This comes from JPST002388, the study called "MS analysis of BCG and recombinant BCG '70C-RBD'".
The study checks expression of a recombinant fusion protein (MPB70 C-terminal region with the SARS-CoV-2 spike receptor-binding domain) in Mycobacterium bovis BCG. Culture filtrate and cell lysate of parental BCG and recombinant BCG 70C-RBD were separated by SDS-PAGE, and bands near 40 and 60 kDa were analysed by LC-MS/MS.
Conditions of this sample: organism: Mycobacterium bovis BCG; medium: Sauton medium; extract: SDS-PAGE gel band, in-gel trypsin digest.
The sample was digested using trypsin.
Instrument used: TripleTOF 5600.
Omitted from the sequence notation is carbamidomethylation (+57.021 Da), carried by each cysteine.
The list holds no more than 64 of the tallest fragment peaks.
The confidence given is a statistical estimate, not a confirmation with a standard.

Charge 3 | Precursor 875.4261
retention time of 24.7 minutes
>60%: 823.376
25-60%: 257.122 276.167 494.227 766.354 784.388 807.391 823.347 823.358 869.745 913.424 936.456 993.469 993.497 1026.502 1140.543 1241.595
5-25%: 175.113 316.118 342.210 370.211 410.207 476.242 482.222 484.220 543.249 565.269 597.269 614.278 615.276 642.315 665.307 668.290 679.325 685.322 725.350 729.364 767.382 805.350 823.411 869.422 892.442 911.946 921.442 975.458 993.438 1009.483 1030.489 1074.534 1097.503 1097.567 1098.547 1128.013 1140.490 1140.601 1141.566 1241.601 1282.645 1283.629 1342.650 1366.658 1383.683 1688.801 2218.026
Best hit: AANIDEAVEIANATTFGLGSNAW[Dioxidation]TR
Chance of being right: 90%
Calculated monoisotopic mass: 2623.2514 Da
Intensity explained: 68%
Neutral mass: 2623.256 Da
Peak identities: y1 at 175.113, b3 at 257.122, y2 at 276.167, int(DEA) at 316.118, a4 at 342.210, b4 at 370.211, y3-H2O at 476.242, y3 at 494.227, y4 at 565.269, b6-NH3 at 597.269, b6 at 614.278, b7-NH3 at 668.290, y5 at 679.325, b7 at 685.322, y6 at 766.354, b8-NH3 at 767.382, b8 at 784.388, y7-H2O at 805.350, y7 at 823.376, prec-H2O 3+ at 869.422, prec-NH3 3+ at 869.745, y17-H2O 2+ at 911.946, b9 at 913.424, y8 at 936.456, y9-H2O at 975.458, y9 at 993.469, b10-NH3 at 1009.483, b10 at 1026.502, b11 at 1097.567, y21 2+ at 1128.013, y10 at 1140.543, y10 13C at 1141.566, y11 at 1241.595, b13 at 1282.645, b13 13C at 1283.629, y12 at 1342.650, b14-NH3 at 1366.658, b14 at 1383.683, b17 at 1688.801